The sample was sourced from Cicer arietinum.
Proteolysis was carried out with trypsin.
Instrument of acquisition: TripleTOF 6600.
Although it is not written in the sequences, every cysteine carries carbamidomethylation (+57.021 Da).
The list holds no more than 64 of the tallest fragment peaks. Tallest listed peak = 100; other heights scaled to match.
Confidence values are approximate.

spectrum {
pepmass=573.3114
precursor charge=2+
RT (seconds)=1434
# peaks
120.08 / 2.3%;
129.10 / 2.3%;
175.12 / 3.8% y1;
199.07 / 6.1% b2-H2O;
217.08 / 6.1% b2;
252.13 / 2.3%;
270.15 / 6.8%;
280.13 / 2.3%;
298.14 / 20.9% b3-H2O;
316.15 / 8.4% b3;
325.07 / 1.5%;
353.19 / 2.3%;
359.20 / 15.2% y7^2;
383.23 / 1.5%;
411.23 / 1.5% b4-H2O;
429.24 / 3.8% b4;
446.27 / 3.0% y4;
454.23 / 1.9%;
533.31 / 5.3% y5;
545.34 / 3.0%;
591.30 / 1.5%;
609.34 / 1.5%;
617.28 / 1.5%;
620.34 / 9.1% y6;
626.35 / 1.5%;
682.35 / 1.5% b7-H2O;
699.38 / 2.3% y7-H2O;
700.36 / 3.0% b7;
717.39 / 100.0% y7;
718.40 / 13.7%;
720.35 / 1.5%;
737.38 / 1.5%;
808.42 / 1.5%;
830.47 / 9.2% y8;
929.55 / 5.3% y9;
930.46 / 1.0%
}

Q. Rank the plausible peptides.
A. ESVLPSSVTAR (99%)

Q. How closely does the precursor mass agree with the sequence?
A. The expected m/z is 573.3117, making the error -0.5 ppm.

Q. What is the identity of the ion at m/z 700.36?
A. That's b7 at m/z 700.36, in other words the first 7 residues (ESVLPSS), charge 1+.

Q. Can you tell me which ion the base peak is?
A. At m/z 717.39 the ion is y7, which denotes the last 7 residues (PSSVTAR), charge 1+.

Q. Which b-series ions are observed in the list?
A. b2, b3, b4 and b7.